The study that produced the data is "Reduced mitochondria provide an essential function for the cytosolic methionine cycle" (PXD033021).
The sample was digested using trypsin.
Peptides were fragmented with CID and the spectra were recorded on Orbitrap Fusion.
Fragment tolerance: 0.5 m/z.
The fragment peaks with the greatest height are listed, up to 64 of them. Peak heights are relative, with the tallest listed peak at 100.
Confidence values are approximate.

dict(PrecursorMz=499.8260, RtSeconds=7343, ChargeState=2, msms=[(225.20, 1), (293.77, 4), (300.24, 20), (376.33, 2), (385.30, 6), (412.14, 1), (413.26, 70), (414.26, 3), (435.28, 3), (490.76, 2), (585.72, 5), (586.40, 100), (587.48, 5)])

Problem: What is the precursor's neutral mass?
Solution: The expression (m/z − 1.00728) × 2 evaluates to 997.637 Da.

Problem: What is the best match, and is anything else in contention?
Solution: (+42.01)-SIGIPIK(+229.16) (0.99)

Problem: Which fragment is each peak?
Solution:
225.20  b(2)-H2O
300.24  b(3)
376.33  y(1)
385.30  a(4)
413.26  b(4)
414.26  b(4) isotope
435.28  y(6)++
586.40  y(3)
587.48  y(3) isotope

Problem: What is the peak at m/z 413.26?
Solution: m/z 413.26 represents b(4), namely the first 4 residues (SIGI), charge 1+.

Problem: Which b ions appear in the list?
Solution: b3 and b4.